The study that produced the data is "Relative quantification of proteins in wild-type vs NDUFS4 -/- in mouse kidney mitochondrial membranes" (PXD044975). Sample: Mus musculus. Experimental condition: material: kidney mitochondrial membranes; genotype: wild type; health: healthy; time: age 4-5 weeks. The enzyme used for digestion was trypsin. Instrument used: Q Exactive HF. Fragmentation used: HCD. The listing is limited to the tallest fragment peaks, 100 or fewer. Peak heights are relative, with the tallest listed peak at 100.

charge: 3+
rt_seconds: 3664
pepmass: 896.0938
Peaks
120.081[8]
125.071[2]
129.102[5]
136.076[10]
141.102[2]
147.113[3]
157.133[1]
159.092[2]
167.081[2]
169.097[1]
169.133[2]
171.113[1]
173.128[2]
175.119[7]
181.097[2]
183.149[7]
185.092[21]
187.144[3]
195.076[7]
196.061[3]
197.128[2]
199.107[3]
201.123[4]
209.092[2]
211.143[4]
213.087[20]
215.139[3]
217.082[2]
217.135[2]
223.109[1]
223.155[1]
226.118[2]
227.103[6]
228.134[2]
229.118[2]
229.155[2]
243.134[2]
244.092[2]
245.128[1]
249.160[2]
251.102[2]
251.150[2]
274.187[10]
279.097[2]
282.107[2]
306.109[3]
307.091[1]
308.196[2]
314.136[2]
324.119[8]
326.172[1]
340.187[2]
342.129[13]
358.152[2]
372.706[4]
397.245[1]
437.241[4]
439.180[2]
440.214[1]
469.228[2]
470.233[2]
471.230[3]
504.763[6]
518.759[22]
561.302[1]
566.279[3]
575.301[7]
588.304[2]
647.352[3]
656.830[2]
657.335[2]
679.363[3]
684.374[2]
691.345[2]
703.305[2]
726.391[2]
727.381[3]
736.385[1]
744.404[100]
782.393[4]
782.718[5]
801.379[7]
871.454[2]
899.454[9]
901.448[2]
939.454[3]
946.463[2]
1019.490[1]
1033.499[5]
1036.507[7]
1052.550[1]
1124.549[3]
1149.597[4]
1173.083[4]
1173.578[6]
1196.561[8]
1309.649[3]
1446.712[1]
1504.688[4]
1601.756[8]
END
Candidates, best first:
* DPEPPLEELGYHIYSSDPPFEVR (firm, 99%)
Modifications: none | Elemental formula: C123H176N28O40 | Calculated monoisotopic mass: 2685.2599 Da | Error: -0.1 ppm | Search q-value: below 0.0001 | From protein: Pyruvate dehydrogenase E1 component subunit alpha, somatic form, mitochondrial (Pdha1, P35486) | Organism: Mus musculus | Termini: one end was not made by the enzyme | Order taken from the database: D1-P2, P5-L6, E7-Y11, S16-D17, P19-E21
What each peak is: y1 at 175.12, y2 at 274.19, y5 at 647.35, y6 at 744.40, y6^2+ at 372.71, y8 at 946.46, y9 at 1033.50, y10 at 1196.56, y11 at 1309.65, y12 at 1446.71, y17^2+ at 1019.49, y19^2+ at 1124.55, y20^2+ at 1173.08, b2 at 213.09, b3 at 342.13, b4 at 439.18, y6-H2O at 726.39, y6-NH3 at 727.38, b2-H2O at 195.08, b3-H2O at 324.12, a2 at 185.09, a3 at 314.14, int(LG) at 171.11, int(PL-CO) at 183.15, int(PE-CO) at 199.11, int(EV-CO) at 201.12, int(PE-H2O) at 209.09, int(PL) at 211.14, int(LE-CO) at 215.14, int(PF-CO) at 217.14, int(YS-CO) at 223.11, int(HI-CO) at 223.16, int(PE) at 227.10, int(EV) at 229.12, int(LE) at 243.13, int(PF) at 245.13, int(YS) at 251.10, int(HI) at 251.15, int(PPL) at 308.20, int(PLE) at 340.19, int(GYH) at 358.15, int(EPPL) at 437.24, int(PLEE) at 469.23, int(PPLEE) at 566.28, int(PPLEEL) at 679.36, imm. F at 120.08, imm. Y at 136.08, y20^2+ isotope at 1173.58